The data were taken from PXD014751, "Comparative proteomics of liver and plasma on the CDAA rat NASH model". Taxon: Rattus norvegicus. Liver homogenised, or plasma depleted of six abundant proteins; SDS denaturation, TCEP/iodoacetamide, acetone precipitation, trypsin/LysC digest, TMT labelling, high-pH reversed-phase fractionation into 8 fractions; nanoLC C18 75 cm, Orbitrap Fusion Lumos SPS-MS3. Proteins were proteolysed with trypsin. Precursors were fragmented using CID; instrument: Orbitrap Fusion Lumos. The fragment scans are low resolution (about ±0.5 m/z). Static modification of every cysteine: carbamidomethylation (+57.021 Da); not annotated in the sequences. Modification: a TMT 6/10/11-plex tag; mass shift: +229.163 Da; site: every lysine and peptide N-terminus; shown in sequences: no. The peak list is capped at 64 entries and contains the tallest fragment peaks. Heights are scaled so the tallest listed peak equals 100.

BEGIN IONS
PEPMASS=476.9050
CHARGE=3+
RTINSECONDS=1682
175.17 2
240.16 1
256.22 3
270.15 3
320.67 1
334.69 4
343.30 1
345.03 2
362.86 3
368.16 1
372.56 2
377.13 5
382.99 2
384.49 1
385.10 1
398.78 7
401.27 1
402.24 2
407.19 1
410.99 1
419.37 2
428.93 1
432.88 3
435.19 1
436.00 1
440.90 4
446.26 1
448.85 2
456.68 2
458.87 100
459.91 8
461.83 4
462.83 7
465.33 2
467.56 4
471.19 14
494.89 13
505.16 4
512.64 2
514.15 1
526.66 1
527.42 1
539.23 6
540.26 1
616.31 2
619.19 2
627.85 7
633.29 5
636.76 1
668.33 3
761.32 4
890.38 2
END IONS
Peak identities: 175.17: y(1), 377.13: y(3), 633.29: y(5), 761.32: y(6), 890.38: y(7), 539.23: b(3), 270.15: b(3)++, 668.33: b(4), 334.69: b(4)++, 398.78: b(5)++, 462.83: b(6)++, 627.85: b(9)++, 471.19: precursor-H2O+++, 540.26: b(3) isotope
Peptide candidates:
1. ATHEQQQSDR	0.99
Chemical formula: C54[13C]4H94N19[15N]O22 | Mass error: -1.7 ppm | Protein: MICOS complex subunit Mic25 (Chchd6, D4A7N1) | Location: 153-162 | Organism: Rattus norvegicus | Neutral mass: 1427.693 Da